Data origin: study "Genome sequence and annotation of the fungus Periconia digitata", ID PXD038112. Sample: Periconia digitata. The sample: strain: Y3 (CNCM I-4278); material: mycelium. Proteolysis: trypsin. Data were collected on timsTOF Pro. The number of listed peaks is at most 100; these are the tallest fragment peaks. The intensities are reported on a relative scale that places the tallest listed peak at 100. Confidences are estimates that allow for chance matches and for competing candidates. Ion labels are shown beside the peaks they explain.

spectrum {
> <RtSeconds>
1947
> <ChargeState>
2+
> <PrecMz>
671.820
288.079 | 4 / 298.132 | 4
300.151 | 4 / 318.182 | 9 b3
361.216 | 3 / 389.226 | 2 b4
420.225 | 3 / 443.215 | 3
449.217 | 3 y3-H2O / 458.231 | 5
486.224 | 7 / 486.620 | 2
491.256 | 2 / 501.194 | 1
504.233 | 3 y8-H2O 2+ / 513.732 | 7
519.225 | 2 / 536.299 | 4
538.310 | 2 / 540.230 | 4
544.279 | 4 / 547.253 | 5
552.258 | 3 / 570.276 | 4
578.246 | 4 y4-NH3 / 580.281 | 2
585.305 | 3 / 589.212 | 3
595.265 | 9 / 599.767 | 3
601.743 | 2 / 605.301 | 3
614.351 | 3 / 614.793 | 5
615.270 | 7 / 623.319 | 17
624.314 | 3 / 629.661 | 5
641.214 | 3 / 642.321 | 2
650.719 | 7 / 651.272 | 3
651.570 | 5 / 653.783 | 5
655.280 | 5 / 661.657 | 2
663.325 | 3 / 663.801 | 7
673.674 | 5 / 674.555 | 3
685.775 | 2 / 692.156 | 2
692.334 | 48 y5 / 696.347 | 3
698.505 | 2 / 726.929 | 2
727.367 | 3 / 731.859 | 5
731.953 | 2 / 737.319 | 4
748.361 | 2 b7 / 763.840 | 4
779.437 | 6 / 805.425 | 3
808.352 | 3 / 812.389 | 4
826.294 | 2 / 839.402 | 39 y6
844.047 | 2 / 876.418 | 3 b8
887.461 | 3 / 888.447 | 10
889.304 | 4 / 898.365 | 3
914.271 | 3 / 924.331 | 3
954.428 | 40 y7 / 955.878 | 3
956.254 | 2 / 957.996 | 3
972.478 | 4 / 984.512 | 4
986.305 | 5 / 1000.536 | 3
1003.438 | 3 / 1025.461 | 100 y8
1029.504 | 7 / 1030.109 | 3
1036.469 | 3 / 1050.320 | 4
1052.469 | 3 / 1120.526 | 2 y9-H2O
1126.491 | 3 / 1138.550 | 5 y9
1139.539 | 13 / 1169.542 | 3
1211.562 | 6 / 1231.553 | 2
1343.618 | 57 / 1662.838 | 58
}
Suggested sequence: GFLADFPQYER [0.99]
PTMs: none
Chemical formula: C63H87N15O18
Bonds covered: 7 of 10
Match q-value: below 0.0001
From protein: 60S acidic ribosomal protein P0 (PDIGIT_LOCUS5201, A0A9W4XTE7)
Neutral mass: 1341.625 Da